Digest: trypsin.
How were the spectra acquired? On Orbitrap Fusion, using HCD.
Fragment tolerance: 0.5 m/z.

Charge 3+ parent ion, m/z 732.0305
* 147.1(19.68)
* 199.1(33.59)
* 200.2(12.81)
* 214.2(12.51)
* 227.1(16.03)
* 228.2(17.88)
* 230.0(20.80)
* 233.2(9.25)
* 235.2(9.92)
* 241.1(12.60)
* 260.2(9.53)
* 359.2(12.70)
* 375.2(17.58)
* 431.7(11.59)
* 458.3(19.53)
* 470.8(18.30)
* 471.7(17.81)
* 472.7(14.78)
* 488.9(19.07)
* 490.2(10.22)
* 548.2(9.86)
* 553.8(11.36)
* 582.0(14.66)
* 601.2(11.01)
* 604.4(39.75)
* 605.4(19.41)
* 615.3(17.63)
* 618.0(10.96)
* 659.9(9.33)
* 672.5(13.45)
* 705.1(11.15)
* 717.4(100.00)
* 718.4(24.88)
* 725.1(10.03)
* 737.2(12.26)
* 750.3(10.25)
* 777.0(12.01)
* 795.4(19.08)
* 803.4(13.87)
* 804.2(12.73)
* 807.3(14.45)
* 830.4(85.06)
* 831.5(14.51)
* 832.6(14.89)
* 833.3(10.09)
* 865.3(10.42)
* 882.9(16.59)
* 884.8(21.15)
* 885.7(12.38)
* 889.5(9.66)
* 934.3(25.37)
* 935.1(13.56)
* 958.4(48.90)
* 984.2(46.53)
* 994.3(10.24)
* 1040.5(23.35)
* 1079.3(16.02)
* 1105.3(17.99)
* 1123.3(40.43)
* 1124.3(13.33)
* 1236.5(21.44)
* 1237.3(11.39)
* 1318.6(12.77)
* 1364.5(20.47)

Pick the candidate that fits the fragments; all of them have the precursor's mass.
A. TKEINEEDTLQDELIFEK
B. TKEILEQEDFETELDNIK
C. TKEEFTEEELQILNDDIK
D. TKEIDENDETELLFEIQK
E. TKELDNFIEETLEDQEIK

Option C. A count of matched b and y ions gives 5 for A, 7 for B, 16 for C, 8 for D and 7 for E.

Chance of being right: 0.99
Peak labels: y1 (147.1); b2 (230.0); y2 (260.2); b3 (359.2); y3 (375.2); y4 (490.2); y5 (604.4); y5 M+1 (605.4); y6 (717.4); y6 M+1 (718.4); y7 (830.4); y7 M+1 (831.5); b7 (865.3); y8 (958.4); b8 (994.3); b9 (1123.3); b9 M+1 (1124.3); b10 (1236.5); b10 M+1 (1237.3); b11 (1364.5)